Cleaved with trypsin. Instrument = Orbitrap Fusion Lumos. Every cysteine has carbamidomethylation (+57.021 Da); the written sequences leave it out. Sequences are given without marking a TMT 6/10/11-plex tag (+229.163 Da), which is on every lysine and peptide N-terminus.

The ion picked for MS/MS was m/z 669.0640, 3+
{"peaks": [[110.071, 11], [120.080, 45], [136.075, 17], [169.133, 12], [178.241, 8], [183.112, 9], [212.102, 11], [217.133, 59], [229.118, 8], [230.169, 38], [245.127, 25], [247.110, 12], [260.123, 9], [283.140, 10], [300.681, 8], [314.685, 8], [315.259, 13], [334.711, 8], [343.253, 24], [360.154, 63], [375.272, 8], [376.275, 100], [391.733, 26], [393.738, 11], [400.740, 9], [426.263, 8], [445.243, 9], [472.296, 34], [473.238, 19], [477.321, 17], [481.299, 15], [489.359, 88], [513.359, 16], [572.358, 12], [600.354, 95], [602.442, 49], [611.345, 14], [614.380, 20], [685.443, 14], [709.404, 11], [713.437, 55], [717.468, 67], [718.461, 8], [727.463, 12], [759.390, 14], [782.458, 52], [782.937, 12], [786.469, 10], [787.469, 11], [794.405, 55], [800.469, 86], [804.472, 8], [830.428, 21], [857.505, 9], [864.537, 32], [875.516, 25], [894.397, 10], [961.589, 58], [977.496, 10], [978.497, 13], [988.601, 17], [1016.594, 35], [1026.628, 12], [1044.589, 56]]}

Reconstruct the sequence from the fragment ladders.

The precursor ion (m/z 669.0640, charge 3+) has a neutral mass of 2004.170 Da.

y ions: C-terminus first, starting mass water plus a proton (19.018):
y1 376.275: +357.257 = K(+229.16)
y2 489.359: +113.084 = L/I
y3 602.442: +113.083 = L/I
y4 717.468: +115.026 = D
y5 864.537: +147.069 = F
y6 961.589: +97.052 = P
Intact peptide (MH+) less the final y ion: 1043.59 = a stretch of undetermined residues

b ions in order from the N-terminus, measured from a proton (1.007):
b1 343.253: +342.246 = L/I with the terminal +229.16
b2 472.296: +129.043 = E
b3 600.354: +128.058 = Q
b4 713.437: +113.083 = L/I
b5 800.469: +87.032 = S
b7 1044.589: +244.120 = a mass that would fit F + P, or L/I + M

The steps fix LEQLS[244.120]PFDLLK, where a mass stands for residues that they leave open. Read L as L or I.

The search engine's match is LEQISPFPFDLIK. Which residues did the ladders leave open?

The gap of 244.120 is PF, calculated 244.121.
Its calculated mass is 2004.170 Da, and the precursor gives 2004.170.

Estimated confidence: near certain, 99%
Explained peaks: 120.080 (imm F), 217.133 (internal PF-CO), 229.118 (internal DL), 230.169 (intact tag), 245.127 (internal PF), 315.259 (a1), 343.253 (b1), 360.154 (internal PFD), 376.275 (y1), 445.243 (internal ISPF), 472.296 (b2), 473.238 (internal PFDL), 481.299 (y6 2+), 489.359 (y2), 572.358 (a3), 600.354 (b3), 602.442 (y3), 685.443 (a4), 713.437 (b4), 717.468 (y4), 782.458 (b5-H2O), 800.469 (b5), 864.537 (y5), 961.589 (y6), 1016.594 (a7), 1044.589 (b7)